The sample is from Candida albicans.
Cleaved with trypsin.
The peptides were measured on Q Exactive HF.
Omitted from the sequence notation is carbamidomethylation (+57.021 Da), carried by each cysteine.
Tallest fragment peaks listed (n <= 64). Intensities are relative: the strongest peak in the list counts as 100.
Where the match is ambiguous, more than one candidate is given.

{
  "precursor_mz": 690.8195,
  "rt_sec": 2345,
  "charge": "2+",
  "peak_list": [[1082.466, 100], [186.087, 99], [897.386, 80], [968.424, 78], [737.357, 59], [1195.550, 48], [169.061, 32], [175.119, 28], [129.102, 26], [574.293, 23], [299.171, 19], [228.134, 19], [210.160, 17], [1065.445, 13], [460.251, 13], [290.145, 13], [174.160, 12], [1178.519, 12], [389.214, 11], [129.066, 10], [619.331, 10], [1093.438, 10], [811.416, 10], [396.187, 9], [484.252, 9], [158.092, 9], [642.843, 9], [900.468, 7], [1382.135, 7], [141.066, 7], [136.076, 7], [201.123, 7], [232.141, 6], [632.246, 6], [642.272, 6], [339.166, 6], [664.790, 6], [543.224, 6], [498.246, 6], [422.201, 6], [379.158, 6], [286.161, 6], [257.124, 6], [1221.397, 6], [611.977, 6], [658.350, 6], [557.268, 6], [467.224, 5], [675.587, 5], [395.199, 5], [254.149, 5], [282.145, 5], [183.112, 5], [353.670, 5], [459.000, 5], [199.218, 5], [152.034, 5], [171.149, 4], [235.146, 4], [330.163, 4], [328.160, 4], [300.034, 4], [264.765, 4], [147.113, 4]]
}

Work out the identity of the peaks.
{"175.119": "y1+", "290.145": "y2+", "389.214": "y3+", "460.251": "y4+", "574.293": "y5+", "737.357": "y6+", "897.386": "y7+", "968.424": "y8+", "1082.466": "y9+", "1195.550": "y10+", "186.087": "b2+", "299.171": "b3+", "484.252": "b5+", "557.268": "y5-NH3+", "1065.445": "y9-NH3+", "1178.519": "y10-NH3+", "169.061": "b2-NH3+", "282.145": "b3-NH3+", "395.199": "b4-H2O+", "396.187": "b4-NH3+", "467.224": "b5-NH3+", "158.092": "a2+", "228.134": "int. LN", "136.076": "imm Y"}

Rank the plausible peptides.
GQLNACYNAVDR, near certain

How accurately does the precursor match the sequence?
theoretical_mz=690.8199; error=-0.5 ppm.

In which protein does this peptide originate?
Acetyl-coenzyme A synthetase 1 (ACS1, O94049), residues 94 to 105; number of other genes with the same peptide: 1.

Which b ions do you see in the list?
b2, b3 and b5.

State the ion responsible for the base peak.
Ion y9+ is the peak at m/z 1082.466: the last 9 residues (NACYNAVDR), charge 1+.